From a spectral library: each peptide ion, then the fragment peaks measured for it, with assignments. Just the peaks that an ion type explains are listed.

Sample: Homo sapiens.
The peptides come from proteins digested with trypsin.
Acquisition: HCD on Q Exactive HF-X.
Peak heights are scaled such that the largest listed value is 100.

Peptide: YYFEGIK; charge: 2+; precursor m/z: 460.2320
84.045 7 imm E-H2O
84.081 15 imm K-NH3
86.097 93 imm L/I
102.055 7 imm E
120.081 29 imm F
129.102 30 y(1)-H2O
130.086 8 y(1)-NH3
136.075 100 imm Y
147.112 12 y(1)
299.138 23 a(2)
317.219 9 y(3)
334.139 6 FEG internal
446.259 4 y(4)
593.327 20 y(5)
756.390 11 y(6)
Chance of being right: 99%

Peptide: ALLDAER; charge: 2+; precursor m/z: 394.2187
86.097 100 imm L/I
157.133 75 a(2)
175.118 28 y(1)
185.128 26 b(2)
375.198 21 y(3)
490.224 29 y(4)
603.308 42 y(5)
Chance of being right: 90%

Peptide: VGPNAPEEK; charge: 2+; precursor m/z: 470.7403
70.066 76 imm P
72.081 89 imm V
84.045 24 imm E-H2O
84.081 63 imm K-NH3
87.056 18 imm N
102.055 30 imm E
127.086 19 GP-CO internal
129.102 100 a(2)
130.086 18 y(1)-NH3
147.112 33 y(1)
155.081 10 GP internal
157.096 15 b(2)
212.102 13 PN internal
276.154 10 y(2)
340.159 14 GPNA internal
392.695 66 y(7)(2+)
421.203 12 y(8)(2+)
502.248 29 y(4)
573.286 13 y(5)
687.326 17 y(6)
841.398 16 y(8)
Chance of being right: 99%